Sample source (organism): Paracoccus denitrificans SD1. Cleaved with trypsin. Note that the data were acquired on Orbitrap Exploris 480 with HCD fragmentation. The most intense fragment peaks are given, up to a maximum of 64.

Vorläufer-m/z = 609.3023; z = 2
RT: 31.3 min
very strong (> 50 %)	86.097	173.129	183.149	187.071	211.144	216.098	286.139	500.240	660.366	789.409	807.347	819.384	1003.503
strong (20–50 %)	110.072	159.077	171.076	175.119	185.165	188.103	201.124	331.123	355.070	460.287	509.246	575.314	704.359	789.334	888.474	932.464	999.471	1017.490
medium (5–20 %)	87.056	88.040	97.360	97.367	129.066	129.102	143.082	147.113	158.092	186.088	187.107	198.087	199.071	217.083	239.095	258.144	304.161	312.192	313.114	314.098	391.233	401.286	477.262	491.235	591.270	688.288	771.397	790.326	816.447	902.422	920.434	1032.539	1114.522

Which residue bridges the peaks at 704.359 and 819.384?
The difference is 115.025, which corresponds to aspartate (D), residue mass 115.027.

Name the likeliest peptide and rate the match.
1. GEVIDEN[Deamidated]ALTR - 99%

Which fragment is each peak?
86.097 immonium L/I, 88.040 immonium D, 158.092 y(1)-NH3, 159.077 a(2), 175.119 y(1), 187.071 b(2), 258.144 a(3), 286.139 b(3), 460.287 y(4), 575.314 y(5), 704.359 y(6), 819.384 y(7), 932.464 y(8)

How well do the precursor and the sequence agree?
The computed m/z is 609.3040; the error is therefore -2.9 ppm.

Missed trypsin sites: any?
None.

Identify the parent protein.
Glyoxylate reductase (Pden_1941, A1B3E0), residues 252 to 262.

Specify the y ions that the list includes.
y1, y4, y5, y6, y7 and y8.